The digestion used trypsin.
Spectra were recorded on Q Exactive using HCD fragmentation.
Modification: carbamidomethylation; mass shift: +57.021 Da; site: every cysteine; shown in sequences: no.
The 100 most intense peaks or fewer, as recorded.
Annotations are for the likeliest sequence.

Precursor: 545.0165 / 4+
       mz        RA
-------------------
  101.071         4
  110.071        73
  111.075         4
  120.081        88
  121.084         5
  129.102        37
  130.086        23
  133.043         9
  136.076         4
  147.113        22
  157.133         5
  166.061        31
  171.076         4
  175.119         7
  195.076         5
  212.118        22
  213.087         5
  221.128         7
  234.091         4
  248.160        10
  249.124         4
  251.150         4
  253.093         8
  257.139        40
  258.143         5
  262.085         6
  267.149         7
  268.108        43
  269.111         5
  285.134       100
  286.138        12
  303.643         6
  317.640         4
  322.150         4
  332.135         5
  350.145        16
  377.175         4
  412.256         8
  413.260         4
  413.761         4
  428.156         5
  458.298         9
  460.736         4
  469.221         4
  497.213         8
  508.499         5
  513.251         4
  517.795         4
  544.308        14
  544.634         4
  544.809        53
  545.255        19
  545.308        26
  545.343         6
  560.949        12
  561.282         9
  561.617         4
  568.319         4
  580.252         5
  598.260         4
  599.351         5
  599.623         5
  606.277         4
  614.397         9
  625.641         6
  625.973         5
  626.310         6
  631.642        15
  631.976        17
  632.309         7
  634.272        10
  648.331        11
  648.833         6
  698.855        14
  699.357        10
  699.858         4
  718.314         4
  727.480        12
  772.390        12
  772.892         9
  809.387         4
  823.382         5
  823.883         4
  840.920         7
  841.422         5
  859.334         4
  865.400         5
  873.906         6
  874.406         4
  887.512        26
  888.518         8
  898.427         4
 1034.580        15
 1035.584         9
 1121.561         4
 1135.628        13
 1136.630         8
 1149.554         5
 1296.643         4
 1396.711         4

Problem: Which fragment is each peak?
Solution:
147.113 → y1
248.160 → y2
458.298 → y4
614.397 → y5
727.480 → y6
887.512 → y7
1034.580 → y8
517.795 → y8(2+)
1135.628 → y9
568.319 → y9(2+)
648.331 → y10(2+)
1396.711 → y11
698.855 → y11(2+)
772.390 → y12(2+)
840.920 → y13(2+)
560.949 → y13(3+)
898.427 → y14(2+)
631.642 → y15(3+)
285.134 → b2
497.213 → b4
634.272 → b5
317.640 → b5(2+)
606.277 → b14(3+)
129.102 → y1-18
130.086 → y1-17
257.139 → a2
469.221 → a4
213.087 → int PD
221.128 → int FT-28
234.091 → int TC-28
249.124 → int FT
253.093 → int DH
262.085 → int TC
350.145 → int HPD
598.260 → int PDHFT
110.071 → imm H
120.081 → imm F
133.043 → imm C(cam)
111.075 → imm H+i
121.084 → imm F+i
258.143 → a2+i
286.138 → b2+i
561.282 → y13(3+)+i
561.617 → y13(3+)+2i
631.976 → y15(3+)+i
632.309 → y15(3+)+2i
648.833 → y10(2+)+i
699.357 → y11(2+)+i
699.858 → y11(2+)+2i
772.892 → y12(2+)+i
841.422 → y13(2+)+i
888.518 → y7+i
1035.584 → y8+i
1136.630 → y9+i

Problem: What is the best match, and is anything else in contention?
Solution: FHPDHFTCTFCLRPLTK (confident, 99%)

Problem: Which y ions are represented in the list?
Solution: y1, y2, y4, y5, y6, y7, y8, y9, y10, y11, y12, y13, y14 and y15.

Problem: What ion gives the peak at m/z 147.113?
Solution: At m/z 147.113 the ion is y1, which denotes the last residue (K), charge 1+.

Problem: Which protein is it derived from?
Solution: Transforming growth factor beta-1-induced transcript 1 protein (TGFB1I1, O43294), residues 424 to 440.